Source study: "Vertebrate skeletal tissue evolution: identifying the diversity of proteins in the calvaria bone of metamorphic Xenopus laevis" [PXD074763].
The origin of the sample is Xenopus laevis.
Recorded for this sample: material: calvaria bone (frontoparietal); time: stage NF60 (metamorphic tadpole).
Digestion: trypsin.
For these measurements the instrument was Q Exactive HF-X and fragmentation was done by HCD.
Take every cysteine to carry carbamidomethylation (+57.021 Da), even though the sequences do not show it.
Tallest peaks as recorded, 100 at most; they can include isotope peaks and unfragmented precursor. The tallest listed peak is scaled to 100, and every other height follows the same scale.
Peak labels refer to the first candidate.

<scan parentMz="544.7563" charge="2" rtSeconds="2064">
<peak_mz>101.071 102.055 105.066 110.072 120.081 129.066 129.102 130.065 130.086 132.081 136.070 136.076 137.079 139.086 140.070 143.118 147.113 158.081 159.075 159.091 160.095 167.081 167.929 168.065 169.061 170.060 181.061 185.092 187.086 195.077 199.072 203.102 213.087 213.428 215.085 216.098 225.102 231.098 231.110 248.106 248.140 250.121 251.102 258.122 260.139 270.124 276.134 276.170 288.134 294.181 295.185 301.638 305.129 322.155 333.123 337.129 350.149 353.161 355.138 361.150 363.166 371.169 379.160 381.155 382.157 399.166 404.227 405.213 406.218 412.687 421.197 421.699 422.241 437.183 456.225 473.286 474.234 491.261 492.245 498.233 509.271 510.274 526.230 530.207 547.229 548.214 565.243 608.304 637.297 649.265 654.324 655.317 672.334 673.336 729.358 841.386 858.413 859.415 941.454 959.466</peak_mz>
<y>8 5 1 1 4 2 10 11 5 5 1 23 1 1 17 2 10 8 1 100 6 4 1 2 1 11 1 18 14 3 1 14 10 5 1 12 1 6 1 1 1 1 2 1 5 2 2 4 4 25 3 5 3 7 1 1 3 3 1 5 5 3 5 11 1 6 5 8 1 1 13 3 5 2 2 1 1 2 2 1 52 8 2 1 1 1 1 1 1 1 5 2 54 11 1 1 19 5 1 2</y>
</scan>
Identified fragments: y1 +K at 147.113; y2 +F at 294.181; y3 +Q at 422.241; y4 +S at 509.271; y5 +Y at 672.334; y6 +W at 858.413; y7 +T at 959.466; b2 +ET at 231.098; y1-H2O at 129.102; y1-NH3 at 130.086; y2-H2O at 276.170; y3-H2O at 404.227; y3-NH3 at 405.213; y4-H2O at 491.261; y4-NH3 at 492.245; y5-H2O at 654.324; y6-NH3 at 841.386; y6-NH3^2+ at 421.197; y7-H2O at 941.454; b2-H2O at 213.087; b3-H2O at 399.166; b5-H2O at 649.265; a1 at 102.055; a2 at 203.102; int. SQ at 216.098; int. QF-CO at 248.140; int. YS at 251.102; int. TW-CO at 260.139; int. TW-H2O at 270.124; int. QF at 276.134; int. TW at 288.134; int. WY-CO at 322.155; int. WY at 350.149; int. YSQ-H2O at 361.150; int. SQF at 363.166; int. YSQ at 379.160; int. WYS at 437.183; int. YSQF at 526.230; int. WYSQ at 565.243; Q immonium at 101.071; F immonium at 120.081; Y immonium at 136.076; W immonium at 159.091; Y immonium isotope at 137.079; W immonium isotope at 160.095; y2 isotope at 295.185; y3-NH3 isotope at 406.218; y6-NH3^2+ isotope at 421.699; y4 isotope at 510.274; y5 isotope at 673.336; y6 isotope at 859.415
Suggested sequence: ETWYSQFK (firm, 99%)
Modifications: none
Mass error: +0.5 ppm
Intensity explained: 75%
Measured neutral mass: 1087.498 Da